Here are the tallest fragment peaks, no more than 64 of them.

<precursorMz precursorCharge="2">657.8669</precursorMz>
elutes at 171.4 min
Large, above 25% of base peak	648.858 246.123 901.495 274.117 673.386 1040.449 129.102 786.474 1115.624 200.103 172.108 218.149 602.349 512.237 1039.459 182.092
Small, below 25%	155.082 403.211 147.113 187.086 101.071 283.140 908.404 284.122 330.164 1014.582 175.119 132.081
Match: QATLDLAAALEAK
Posterior probability: 99%
Alternatives: nothing close
Mods: none | Formula: C57H99N15O20 | Monoisotopic mass: 1313.7191 Da | Share of listed intensity explained: 67% | Cleavages seen: 8 of 12 | Protein match: ATP-dependent RNA helicase DeaD (deaD, Q88LR1) | Precursor neutral mass: 1313.719 Da | Residues whose order the peaks leave open: Q1-A2, A8-E11
Assignments: 101.071: a1 | 129.102: y1-H2O | 147.113: y1 | 172.108: a2 | 182.092: b2-H2O | 200.103: b2 | 218.149: y2 | 283.140: b3-H2O | 284.122: b3-NH3 | 330.164: y3-NH3 | 512.237: b5-NH3 | 602.349: y6 | 648.858: precursor-H2O²⁺ | 673.386: y7 | 786.474: y8 | 901.495: y9 | 1014.582: y10 | 1115.624: y11

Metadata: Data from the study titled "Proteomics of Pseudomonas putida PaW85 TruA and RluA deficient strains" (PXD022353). Material from Pseudomonas putida KT2440 was analysed. Cleaved with trypsin. Mass spectrometer: LTQ Orbitrap XL.